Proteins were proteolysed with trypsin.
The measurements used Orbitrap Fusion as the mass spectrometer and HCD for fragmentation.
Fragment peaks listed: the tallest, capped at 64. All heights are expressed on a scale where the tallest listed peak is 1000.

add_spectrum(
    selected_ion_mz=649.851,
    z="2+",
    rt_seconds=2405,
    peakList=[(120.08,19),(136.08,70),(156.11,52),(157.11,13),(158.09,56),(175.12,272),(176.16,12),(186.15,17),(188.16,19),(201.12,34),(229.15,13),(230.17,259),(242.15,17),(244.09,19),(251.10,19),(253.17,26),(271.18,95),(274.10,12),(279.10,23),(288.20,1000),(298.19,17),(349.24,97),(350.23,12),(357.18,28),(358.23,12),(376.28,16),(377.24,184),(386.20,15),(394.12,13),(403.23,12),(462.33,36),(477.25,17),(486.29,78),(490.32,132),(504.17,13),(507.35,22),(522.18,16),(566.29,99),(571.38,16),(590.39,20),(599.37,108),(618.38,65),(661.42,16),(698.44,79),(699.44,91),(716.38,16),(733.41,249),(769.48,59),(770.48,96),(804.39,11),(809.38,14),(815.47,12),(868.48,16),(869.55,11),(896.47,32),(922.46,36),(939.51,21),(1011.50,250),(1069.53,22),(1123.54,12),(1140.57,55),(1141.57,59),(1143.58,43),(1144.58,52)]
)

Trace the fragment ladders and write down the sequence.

The precursor has m/z 649.851 and charge 2+, which gives a neutral mass of 1297.687 Da.

Here is the y series, read from the C-terminus and starting from water plus a proton (19.018):
y1 175.12: +156.10 = R
y2 288.20: +113.08 = L/I
y3 403.23: +115.03 = D
y4 566.29: +163.06 = Y
y6 809.38: +243.09 = a gap that may be D + Q, or E + N, or G + W (this step gives no order)
y7 922.46: +113.08 = L/I
Last y -> MH+ (whole peptide): 376.23 = F with the terminal +229.16

In the b series, reading runs from the N-terminus and begins at a proton (1.007):
b1 377.24: +376.23 = F with the terminal +229.16
b2 490.32: +113.08 = L/I
b3 618.38: +128.06 = Q
b4 733.41: +115.03 = D
b5 896.47: +163.06 = Y
b6 1011.50: +115.03 = D
MH+ minus water minus the last b ion: 269.18 = a gap that may be L/I + R (this step gives no order)

matched_peptide = [+229.1629]-FLQDYDIR; calculated_mass = 1297.687 Da. These steps cannot tell L from I.

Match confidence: 0.99
Identified fragments: 175.12 = y1, 288.20 = y2, 403.23 = y3, 566.29 = y4, 809.38 = y6, 922.46 = y7, 377.24 = b1, 490.32 = b2, 618.38 = b3, 733.41 = b4, 896.47 = b5, 1011.50 = b6, 157.11 = y1-18, 158.09 = y1-17, 271.18 = y2-17, 386.20 = y3-17, 716.38 = b4-17, 349.24 = a1, 462.33 = a2, 590.39 = a3, 868.48 = a5, 242.15 = internal LQ, 244.09 = internal QD, 251.10 = internal DY-28, 279.10 = internal DY, 357.18 = internal LQD, 394.12 = internal DYD, 522.18 = internal QDYD, 120.08 = immonium F, 136.08 = immonium Y, 230.17 = tag ion